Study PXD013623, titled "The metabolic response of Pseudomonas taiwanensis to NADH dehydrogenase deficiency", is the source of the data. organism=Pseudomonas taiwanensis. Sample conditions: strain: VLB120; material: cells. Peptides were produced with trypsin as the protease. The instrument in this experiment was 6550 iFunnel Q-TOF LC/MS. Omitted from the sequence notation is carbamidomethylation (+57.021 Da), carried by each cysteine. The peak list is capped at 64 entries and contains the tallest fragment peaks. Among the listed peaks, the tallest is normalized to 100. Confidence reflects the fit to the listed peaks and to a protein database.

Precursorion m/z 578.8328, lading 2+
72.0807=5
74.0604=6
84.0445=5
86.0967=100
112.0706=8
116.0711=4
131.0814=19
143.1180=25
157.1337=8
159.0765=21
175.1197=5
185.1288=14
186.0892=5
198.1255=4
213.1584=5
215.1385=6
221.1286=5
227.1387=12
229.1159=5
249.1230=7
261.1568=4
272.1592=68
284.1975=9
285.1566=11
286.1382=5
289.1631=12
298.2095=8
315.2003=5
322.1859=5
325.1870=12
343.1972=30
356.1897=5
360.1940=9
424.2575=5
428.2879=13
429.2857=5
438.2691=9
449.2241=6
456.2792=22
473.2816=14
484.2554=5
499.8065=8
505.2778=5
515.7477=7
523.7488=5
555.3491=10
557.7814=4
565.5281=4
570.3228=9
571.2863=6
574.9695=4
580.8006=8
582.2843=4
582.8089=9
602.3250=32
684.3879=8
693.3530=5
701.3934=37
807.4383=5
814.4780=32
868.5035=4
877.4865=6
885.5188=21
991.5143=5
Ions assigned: y1 at 175.1197, y2 at 289.1631, y3 at 360.1940, y4 at 473.2816, y5 at 602.3250, y6 at 701.3934, y7 at 814.4780, y8 at 885.5188, y9++ at 499.8065, b2 at 159.0765, b3 at 272.1592, b4 at 343.1972, b5 at 456.2792, b6 at 555.3491, b7 at 684.3879, b9 at 868.5035, b4-H2O at 325.1870, b5-H2O at 438.2691, a2 at 131.0814, a4 at 315.2003, a5 at 428.2879, p-NH3++ at 570.3228, internal-AL-CO at 157.1337, internal-AL at 185.1288, internal-AN at 186.0892, internal-LV at 213.1584, internal-VE at 229.1159, internal-ALV at 284.1975, internal-LAL at 298.2095, V immonium at 72.0807, E-H2O immonium at 84.0445, L/I immonium at 86.0967
Assignment: SALALVELANR - secure
Mods: none; Chemical formula: C50H89N15O16; Theoretical neutral mass: 1155.6612 Da; Precursor mass error: -8.7 ppm; Explained intensity: 73%; Backbone bonds with an ion: 9 of 10; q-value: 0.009; Termini: one end was not made by the enzyme